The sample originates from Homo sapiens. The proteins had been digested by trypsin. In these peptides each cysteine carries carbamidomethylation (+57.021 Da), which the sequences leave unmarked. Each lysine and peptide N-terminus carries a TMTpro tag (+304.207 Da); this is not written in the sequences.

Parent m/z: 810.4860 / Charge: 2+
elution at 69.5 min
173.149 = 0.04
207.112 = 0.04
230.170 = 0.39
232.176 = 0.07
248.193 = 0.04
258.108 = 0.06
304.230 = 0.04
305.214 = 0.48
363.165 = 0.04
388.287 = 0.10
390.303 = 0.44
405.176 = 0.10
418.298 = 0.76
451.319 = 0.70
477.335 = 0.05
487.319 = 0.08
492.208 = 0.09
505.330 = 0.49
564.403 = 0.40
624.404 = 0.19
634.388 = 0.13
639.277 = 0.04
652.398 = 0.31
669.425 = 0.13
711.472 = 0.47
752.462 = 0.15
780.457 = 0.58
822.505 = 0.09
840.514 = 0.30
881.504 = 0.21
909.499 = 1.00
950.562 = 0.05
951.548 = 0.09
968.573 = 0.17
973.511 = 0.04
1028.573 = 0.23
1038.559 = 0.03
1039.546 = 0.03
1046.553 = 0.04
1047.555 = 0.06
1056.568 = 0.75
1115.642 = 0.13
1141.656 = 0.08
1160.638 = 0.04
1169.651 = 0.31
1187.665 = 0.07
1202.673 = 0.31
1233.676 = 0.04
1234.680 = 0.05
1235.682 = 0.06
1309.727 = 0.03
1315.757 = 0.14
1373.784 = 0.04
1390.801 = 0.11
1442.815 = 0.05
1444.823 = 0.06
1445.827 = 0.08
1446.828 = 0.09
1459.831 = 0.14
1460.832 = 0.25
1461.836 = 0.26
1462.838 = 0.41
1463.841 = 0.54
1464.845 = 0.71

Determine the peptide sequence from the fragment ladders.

For precursor m/z 810.4860 and charge 2+: neutral mass 1618.957 Da.

y ladder from the C-terminus, baseline water + proton = 19.018:
y1 451.319: +432.301 = K(+304.21)
y2 564.403: +113.084 = L/I
y3 711.472: +147.069 = F
y4 840.514: +129.042 = E
y5 968.573: +128.059 = Q
y6 1115.642: +147.069 = F
y7 1202.673: +87.031 = S
Gap between the last y ion and the whole peptide (MH+): 417.29 = L/I with the terminal +304.21

The b series is read from the N-terminus and starts from a proton (1.007):
b1 418.298: +417.291 = L/I with the terminal +304.21
b2 505.330: +87.032 = S
b3 652.398: +147.068 = F
b4 780.457: +128.059 = Q
b5 909.499: +129.042 = E
b6 1056.568: +147.069 = F
b7 1169.651: +113.083 = L/I
Spacing between the final b ion and MH+ minus water: 432.30 = K(+304.21)

We match the spectrum to LSFQEFLK, calculated mass 1618.958 Da. Telling L from I takes more than these masses.

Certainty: 99%
Ion assignments:
  258.108 internal-QE
  305.214 whole tag
  363.165 internal-SFQ
  390.303 a1
  405.176 internal-FQE
  418.298 b1
  451.319 y1
  477.335 a2
  487.319 b2-H2O
  492.208 internal-SFQE
  505.330 b2
  564.403 y2
  624.404 a3
  634.388 b3-H2O
  652.398 b3
  711.472 y3
  752.462 a4
  780.457 b4
  822.505 y4-H2O
  840.514 y4
  881.504 a5
  909.499 b5
  950.562 y5-H2O
  951.548 y5-NH3
  968.573 y5
  1028.573 a6
  1038.559 b6-H2O
  1039.546 b6-NH3
  1056.568 b6
  1115.642 y6
  1141.656 a7
  1169.651 b7
  1202.673 y7